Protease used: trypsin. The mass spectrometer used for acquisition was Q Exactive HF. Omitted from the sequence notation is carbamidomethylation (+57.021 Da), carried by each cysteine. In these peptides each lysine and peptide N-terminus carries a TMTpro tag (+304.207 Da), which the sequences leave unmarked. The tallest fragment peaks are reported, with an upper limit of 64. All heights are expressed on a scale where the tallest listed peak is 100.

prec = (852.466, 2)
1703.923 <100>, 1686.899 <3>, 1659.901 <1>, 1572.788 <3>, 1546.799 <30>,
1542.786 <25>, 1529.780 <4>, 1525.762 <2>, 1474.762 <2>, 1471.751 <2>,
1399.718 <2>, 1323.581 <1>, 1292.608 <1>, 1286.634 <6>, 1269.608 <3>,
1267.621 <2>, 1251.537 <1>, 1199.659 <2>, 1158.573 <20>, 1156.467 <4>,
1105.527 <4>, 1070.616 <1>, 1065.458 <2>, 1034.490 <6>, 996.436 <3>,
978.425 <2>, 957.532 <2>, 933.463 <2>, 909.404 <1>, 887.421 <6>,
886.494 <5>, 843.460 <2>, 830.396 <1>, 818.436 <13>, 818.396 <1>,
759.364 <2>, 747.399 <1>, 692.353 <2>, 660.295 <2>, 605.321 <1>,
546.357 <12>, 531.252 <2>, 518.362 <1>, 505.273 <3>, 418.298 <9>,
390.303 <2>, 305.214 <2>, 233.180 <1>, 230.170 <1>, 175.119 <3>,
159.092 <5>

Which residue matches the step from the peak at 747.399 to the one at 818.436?
The residue matching the gap of 71.037 is alanine (A), residue mass 71.037.

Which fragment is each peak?
175.119 y1
505.273 y4
747.399 y6
818.436 y7
933.463 y8
1158.573 y10
1286.634 y11
418.298 b1
546.357 b2
886.494 b5
957.532 b6
1070.616 b7
1199.659 b8
1269.608 y11-NH3
390.303 a1
518.362 a2
843.460 precursor-H2O^2
1703.923 precursor
305.214 tag ion

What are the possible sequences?
#1 LQPQDALETQTR: very high, 99%

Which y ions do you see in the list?
y1, y4, y6, y7, y8, y10 and y11.

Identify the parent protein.
mRNA cap guanine-N(7) methyltransferase (Rnmt, Q5U2U7), residues 110 to 121.